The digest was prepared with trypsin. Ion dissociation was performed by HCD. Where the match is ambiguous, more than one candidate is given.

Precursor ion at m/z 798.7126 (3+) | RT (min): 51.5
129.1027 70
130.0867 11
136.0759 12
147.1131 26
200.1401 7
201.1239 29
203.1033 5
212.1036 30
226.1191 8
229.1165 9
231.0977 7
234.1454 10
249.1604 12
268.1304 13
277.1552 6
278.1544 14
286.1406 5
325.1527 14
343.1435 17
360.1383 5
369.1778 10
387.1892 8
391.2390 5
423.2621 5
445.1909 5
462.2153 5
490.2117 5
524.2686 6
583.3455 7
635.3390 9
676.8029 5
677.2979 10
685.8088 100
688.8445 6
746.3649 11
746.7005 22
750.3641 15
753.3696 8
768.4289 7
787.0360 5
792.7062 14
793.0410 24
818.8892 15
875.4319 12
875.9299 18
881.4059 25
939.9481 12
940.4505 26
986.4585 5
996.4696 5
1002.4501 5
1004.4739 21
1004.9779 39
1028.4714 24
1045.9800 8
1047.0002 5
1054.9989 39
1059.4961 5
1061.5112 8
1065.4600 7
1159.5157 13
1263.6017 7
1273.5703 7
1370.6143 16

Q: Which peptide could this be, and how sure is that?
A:
- [Acetyl]-DKTEELMELTDEQRNELMK (99%)

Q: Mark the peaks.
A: y1-H2O at 129.10; y16++ iso1 at 1004.98; y17++ at 1055.00; y15++ iso1 at 940.45; y1 at 147.11; prec-NH3+++ at 793.04; y18+++ iso1 at 746.70; y16++ at 1004.47; y14++ iso1 at 875.93; y13++ at 818.89; y2 at 278.15; prec-H2O+++ at 792.71; b2-H2O at 268.13; y14++ at 875.43; y15++ at 939.95; y18+++ at 746.36; y1-NH3 at 130.09; b3-H2O at 369.18; y12++ at 753.37; b3 at 387.19; y10 at 1263.60; y11++ at 688.84; y8++ at 524.27; b16++ at 1002.45; b2 at 286.14; internal-TEE at 360.14; y3 at 391.24